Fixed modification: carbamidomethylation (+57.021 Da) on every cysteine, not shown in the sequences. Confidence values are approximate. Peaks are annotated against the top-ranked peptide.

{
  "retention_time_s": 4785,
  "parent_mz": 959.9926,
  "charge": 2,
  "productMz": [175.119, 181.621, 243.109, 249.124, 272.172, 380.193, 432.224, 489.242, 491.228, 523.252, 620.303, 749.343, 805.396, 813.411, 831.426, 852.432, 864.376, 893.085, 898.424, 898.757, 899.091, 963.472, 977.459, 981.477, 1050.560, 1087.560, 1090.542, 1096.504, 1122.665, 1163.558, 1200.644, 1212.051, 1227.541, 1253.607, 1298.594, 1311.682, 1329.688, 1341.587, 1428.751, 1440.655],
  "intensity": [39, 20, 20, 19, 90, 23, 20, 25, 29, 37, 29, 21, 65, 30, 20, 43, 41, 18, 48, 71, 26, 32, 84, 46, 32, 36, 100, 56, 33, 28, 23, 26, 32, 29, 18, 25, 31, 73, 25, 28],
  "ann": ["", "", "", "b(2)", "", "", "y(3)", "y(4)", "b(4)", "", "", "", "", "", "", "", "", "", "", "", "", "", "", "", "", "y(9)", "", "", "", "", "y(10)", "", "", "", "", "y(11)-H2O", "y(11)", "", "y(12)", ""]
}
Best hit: TFNQVEIKPEMIGHYL
Certainty: highly likely
Modifications: none
Elemental formula: C88H135N21O25S
Precursor mass error: +2.5 ppm
Share of listed intensity explained: 16%
Cleavages seen: 7 of 15
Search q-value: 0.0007
Stretches of unproven order: T1-F2, N3-Q4, K8-I12, H14-L16

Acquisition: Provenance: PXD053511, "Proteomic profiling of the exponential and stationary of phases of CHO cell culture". The biological material was derived from Cricetulus griseus. Protease: trypsin. Spectra were recorded on Orbitrap Eclipse using HCD fragmentation.